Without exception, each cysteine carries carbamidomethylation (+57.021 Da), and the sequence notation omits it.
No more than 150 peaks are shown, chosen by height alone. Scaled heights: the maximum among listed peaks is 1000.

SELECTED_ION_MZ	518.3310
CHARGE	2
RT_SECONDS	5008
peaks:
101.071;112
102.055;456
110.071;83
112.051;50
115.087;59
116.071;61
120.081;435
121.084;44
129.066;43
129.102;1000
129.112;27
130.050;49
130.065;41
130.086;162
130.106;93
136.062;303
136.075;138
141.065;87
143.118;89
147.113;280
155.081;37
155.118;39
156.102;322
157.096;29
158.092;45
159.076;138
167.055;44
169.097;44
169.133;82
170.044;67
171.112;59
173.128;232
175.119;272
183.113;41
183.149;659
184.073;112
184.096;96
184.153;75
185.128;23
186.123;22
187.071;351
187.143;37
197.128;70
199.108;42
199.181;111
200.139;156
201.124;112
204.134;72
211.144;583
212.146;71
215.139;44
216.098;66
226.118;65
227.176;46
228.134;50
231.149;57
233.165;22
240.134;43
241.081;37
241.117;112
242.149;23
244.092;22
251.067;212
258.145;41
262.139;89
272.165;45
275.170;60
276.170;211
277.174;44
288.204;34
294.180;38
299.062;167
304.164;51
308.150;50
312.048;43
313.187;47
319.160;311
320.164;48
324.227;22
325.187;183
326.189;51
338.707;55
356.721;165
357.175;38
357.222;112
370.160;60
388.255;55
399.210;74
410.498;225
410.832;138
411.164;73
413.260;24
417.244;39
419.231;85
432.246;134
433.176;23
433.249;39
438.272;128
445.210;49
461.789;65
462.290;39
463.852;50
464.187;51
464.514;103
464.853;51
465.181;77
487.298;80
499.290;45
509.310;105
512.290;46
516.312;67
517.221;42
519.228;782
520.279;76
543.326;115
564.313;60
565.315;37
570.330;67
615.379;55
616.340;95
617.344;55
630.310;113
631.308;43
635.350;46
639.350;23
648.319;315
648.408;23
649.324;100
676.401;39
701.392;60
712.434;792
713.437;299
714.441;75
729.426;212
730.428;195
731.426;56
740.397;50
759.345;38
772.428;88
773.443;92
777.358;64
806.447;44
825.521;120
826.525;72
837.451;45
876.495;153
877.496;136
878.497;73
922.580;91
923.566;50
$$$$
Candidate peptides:
1) IPLPVQLAGK [0.99]
Mods: none
Calculated monoisotopic mass: 1034.6488 Da
Share of listed intensity explained: 33%
Bonds covered: 9 of 9
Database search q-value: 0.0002
Observed mass: 1034.647 Da
Fragment ions:
ion	m/z
y1-H2O	129.102
y7	712.434
a2	183.149
b2	211.144
y7 isotope	713.437
y1	147.113
PVQ internal	325.187
y7++	356.721
y1-NH3	130.086
LPVQ internal	438.272
y8	825.521
y7++ isotope	357.222
Imm-Q	101.071
PVQLA internal	509.310
a2 isotope	184.153
y7 2nd isotope	714.441
y8 isotope	826.525
y2	204.134
b2 isotope	212.146
y5	516.312
y9++	461.789
y3	275.170
y6	615.379
y4	388.255
PVQ internal isotope	326.189
QLA internal	313.187
y5-NH3	499.290
y3-NH3	258.145
y9++ isotope	462.290
y8++	413.260
LAG internal	242.149
b6	648.408
y2-H2O	186.123
b3	324.227

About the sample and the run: The sample was sourced from Chlorella vulgaris. Recorded for this sample: material: whole cells; treatment: spark discharge; extract: pellet; time: directly processed. Protein cleavage by trypsin. Instrument and fragmentation method: Q Exactive, HCD.